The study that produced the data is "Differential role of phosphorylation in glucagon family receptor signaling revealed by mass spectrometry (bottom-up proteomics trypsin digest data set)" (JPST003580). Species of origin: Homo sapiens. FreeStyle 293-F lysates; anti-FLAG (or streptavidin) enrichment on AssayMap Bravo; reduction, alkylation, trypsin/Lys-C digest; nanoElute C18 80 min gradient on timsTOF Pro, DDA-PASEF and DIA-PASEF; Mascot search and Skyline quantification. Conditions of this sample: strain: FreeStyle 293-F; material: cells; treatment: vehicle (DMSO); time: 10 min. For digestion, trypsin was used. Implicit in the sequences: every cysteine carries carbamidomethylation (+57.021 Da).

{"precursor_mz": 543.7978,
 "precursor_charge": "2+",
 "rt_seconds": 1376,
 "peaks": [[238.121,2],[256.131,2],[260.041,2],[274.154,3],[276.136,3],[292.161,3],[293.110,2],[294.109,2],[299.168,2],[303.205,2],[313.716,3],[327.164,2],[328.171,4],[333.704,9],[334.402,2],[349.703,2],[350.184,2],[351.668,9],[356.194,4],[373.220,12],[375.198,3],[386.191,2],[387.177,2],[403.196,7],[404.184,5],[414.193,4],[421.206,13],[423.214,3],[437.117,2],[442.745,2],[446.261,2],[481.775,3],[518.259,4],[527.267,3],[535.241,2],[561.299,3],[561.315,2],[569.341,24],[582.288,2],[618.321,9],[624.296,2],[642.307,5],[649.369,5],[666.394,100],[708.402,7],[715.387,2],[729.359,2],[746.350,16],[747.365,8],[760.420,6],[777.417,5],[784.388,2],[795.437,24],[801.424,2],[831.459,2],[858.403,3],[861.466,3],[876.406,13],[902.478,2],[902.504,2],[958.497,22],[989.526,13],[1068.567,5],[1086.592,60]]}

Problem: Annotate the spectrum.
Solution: 373.220 y3 | 569.341 y5 | 666.394 y6 | 333.704 y6(2+) | 795.437 y7 | 958.497 y8 | 292.161 b2 | 421.206 b3 | 518.259 b4 | 356.194 y3-NH3 | 649.369 y6-NH3 | 777.417 y7-H2O | 274.154 b2-H2O | 403.196 b3-H2O | 404.184 b3-NH3 | 1086.592 parent

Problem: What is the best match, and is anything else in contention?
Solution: KYEPPVPTR
Conf.: very strong

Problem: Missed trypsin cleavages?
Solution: 1, located after K1.